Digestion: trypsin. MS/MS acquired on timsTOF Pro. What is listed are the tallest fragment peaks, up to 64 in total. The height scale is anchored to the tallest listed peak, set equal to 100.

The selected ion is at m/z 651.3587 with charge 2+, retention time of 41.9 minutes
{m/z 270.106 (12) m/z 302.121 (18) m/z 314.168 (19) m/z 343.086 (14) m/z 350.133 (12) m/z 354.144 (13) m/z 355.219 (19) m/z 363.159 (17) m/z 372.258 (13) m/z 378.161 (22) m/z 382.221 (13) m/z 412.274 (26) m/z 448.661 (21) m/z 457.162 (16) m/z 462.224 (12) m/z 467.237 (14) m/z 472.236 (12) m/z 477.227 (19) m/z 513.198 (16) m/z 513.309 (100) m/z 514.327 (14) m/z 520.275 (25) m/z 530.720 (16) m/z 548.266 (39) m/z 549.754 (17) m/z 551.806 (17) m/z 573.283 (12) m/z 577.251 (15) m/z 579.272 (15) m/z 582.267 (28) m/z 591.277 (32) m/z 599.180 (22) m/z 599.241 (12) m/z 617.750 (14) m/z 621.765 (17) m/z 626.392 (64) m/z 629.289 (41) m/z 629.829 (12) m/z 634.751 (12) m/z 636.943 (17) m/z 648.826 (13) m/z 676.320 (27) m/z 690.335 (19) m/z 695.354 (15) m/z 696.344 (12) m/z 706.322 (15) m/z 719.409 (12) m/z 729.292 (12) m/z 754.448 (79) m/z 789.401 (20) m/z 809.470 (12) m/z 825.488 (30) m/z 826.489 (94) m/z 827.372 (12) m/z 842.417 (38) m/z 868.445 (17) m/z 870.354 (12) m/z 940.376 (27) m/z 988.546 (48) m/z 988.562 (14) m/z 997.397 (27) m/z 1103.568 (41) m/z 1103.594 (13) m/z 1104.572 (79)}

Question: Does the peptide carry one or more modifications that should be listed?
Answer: No reportable modification.

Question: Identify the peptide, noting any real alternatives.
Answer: {"VVDYAQLIQPR": "confident"}

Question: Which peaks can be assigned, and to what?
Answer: 314.17 is b3 | 350.13 is internal DYA | 363.16 is internal YAQ | 378.16 is internal VDY | 477.23 is b4 | 513.31 is y4 | 520.28 is a5 | 548.27 is b5 | 626.39 is y5 | 676.32 is b6 | 754.45 is y6 | 789.40 is b7 | 825.49 is y7 | 988.56 is y8 | 1103.57 is y9

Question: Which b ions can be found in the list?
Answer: b3, b4, b5, b6 and b7.

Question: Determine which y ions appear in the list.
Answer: y4, y5, y6, y7, y8 and y9.

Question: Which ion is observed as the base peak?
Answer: m/z 513.309 = y4; the last 4 residues (IQPR), charge 1+.